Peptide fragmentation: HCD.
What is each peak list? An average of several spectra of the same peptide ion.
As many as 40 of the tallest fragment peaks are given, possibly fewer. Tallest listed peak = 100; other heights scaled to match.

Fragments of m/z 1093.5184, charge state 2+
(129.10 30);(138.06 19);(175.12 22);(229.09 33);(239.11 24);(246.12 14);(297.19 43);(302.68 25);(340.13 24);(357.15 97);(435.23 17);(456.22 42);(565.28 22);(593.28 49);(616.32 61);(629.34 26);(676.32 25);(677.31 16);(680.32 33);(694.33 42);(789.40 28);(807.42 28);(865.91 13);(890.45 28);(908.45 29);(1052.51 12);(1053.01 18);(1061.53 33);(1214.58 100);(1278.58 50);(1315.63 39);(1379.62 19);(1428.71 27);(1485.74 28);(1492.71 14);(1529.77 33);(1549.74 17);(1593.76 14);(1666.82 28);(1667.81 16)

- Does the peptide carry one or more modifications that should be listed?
  Yes, record oxidation on M18.

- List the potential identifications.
    NNQVHTLTPGESLDAWTM(ox)R, probability 98%

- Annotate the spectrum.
  175.12 y1, 680.32 y5, 1379.62 y12, 1492.71 y13, 1593.76 y14, 865.91 y15^2+, 229.09 b2, 357.15 b3, 456.22 b4, 593.28 b5, 694.33 b6, 807.42 b7, 908.45 b8, 616.32 y5-CH4SO, 1214.58 y11-CH4SO, 1315.63 y12-CH4SO, 1428.71 y13-CH4SO, 1529.77 y14-CH4SO, 1666.82 y15-CH4SO, 340.13 b3-NH3, 676.32 b6-H2O, 677.31 b6-NH3, 890.45 b8-H2O, 565.28 a5, 1061.53 prec-CH4SO^2+, 239.11 int. HT, 1667.81 y15-CH4SO isotope

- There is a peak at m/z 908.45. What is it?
  The ion at m/z 908.45 is b8, corresponding to the first 8 residues (NNQVHTLT), charge 1+.

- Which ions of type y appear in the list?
  y1, y5, y12, y13, y14 and y15.

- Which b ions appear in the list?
  b2, b3, b4, b5, b6, b7 and b8.